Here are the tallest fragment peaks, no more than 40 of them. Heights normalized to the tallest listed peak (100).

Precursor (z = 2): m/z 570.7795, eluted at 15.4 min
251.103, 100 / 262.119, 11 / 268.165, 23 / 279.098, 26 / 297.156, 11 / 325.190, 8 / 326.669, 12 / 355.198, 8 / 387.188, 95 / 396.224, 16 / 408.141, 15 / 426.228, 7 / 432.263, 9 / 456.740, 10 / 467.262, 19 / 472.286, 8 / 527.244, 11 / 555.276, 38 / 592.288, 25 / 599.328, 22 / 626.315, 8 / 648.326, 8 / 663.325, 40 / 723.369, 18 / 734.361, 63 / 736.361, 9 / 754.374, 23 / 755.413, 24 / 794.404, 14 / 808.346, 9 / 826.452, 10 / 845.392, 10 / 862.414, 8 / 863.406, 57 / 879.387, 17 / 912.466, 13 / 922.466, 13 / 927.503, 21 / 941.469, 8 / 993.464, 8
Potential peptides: {"GAAPVASAEPAAE": "99%"}
Formula: C48H77N13O19; Calculated monoisotopic mass: 1139.5459 Da; Share of listed intensity explained: 30%; Observed mass: 1139.544 Da; Residues the ladder does not order: G1-P4, S7-E9, P10-A11, A12-E13
Fragment ions:
* 268.165 = internal APV
* 297.156 = b4
* 355.198 = internal PVAS
* 387.188 = y4
* 396.224 = b5
* 467.262 = b6
* 555.276 = internal PVASAE
* 736.361 = b9-H2O
* 754.374 = b9
* 922.466 = b11

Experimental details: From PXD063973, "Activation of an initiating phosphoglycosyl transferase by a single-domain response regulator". Species: Myxococcus xanthus DK 1622. Sample conditions: strain: DK1622 background; material: cells. Proteolysis: trypsin. Spectra were acquired by HCD fragmentation; the instrument was Orbitrap Exploris 480.